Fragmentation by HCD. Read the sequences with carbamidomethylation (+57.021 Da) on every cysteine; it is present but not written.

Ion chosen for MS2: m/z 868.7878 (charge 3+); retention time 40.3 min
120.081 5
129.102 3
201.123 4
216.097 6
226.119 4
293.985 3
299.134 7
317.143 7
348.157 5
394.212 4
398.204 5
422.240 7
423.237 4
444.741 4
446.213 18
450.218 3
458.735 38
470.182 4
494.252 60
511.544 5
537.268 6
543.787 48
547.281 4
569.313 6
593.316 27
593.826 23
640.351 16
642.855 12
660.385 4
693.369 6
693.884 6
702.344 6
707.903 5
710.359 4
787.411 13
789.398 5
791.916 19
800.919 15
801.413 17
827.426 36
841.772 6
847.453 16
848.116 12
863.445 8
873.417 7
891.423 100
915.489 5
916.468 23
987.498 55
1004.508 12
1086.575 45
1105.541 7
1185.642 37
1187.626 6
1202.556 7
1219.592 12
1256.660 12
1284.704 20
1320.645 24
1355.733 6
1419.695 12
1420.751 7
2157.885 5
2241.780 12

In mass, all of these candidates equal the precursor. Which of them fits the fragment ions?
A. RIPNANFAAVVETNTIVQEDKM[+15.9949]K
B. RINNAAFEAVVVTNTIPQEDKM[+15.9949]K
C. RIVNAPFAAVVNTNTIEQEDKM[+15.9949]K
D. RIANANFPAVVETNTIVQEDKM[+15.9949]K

Best fit: B

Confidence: 99%
Matched peaks: [(120.08, "F immonium"), (129.10, "y(1)-H2O+"), (201.12, "internal-VT"), (216.10, "internal-TN"), (226.12, "internal-PQ"), (299.13, "internal-TNT-H2O"), (317.14, "internal-TNT"), (348.16, "internal-AFE"), (394.21, "b(7)++"), (422.24, "y(3)+"), (446.21, "y(7)++"), (450.22, "b(8)-NH3++"), (458.74, "b(8)++"), (494.25, "b(9)++"), (537.27, "y(4)+"), (543.79, "b(10)++"), (569.31, "b(5)+"), (593.32, "b(11)++"), (640.35, "b(6)+"), (642.86, "b(12)++"), (693.37, "b(13)++"), (710.36, "y(12)++"), (787.41, "b(7)+"), (791.92, "b(15)-H2O++"), (800.92, "b(15)++"), (827.43, "y(7)-CH4SO+"), (847.45, "precursor-CH4SO+++"), (873.42, "y(7)-H2O+"), (891.42, "y(7)+"), (916.47, "b(8)+"), (987.50, "b(9)+"), (1004.51, "y(8)+"), (1086.58, "b(10)+"), (1105.54, "y(9)+"), (1185.64, "b(11)+"), (1202.56, "y(10)-NH3+"), (1219.59, "y(10)+"), (1284.70, "b(12)+"), (1320.65, "y(11)+"), (1419.70, "y(12)+")]